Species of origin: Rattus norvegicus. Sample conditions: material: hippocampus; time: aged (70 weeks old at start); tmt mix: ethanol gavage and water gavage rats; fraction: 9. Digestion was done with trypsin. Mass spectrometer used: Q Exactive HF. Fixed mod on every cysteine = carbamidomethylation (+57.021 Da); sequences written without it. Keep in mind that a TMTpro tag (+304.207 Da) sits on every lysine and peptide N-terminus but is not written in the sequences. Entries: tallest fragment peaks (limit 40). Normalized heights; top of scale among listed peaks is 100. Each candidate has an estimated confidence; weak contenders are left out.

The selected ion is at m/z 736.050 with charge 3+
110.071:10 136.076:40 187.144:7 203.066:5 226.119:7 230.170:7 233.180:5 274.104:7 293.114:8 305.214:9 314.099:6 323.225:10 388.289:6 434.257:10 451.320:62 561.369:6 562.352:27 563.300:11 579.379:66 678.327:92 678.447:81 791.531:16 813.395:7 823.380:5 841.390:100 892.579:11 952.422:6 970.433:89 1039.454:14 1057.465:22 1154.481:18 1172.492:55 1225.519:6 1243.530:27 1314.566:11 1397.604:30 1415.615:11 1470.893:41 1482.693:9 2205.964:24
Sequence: EEDYESDAATIVQK
Reliability: 0.99
PTMs: only the fixed ones; Calculated mass: 2205.1298 Da; Intensity explained: 86%
Fragment assignments:
* 136.076 = immonium Y
* 203.066 = int. SD
* 274.104 = int. SDA
* 293.114 = int. YE
* 305.214 = cleaved tag
* 434.257 = b1
* 451.320 = y1
* 561.369 = y2-H2O
* 562.352 = y2-NH3
* 563.300 = b2
* 579.379 = y2
* 678.327 = b3
* 678.447 = y3
* 791.531 = y4
* 813.395 = a4
* 823.380 = b4-H2O
* 841.390 = b4
* 892.579 = y5
* 952.422 = b5-H2O
* 970.433 = b5
* 1039.454 = b6-H2O
* 1057.465 = b6
* 1154.481 = b7-H2O
* 1172.492 = b7
* 1225.519 = b8-H2O
* 1243.530 = b8
* 1314.566 = b9
* 1397.604 = b10-H2O
* 1415.615 = b10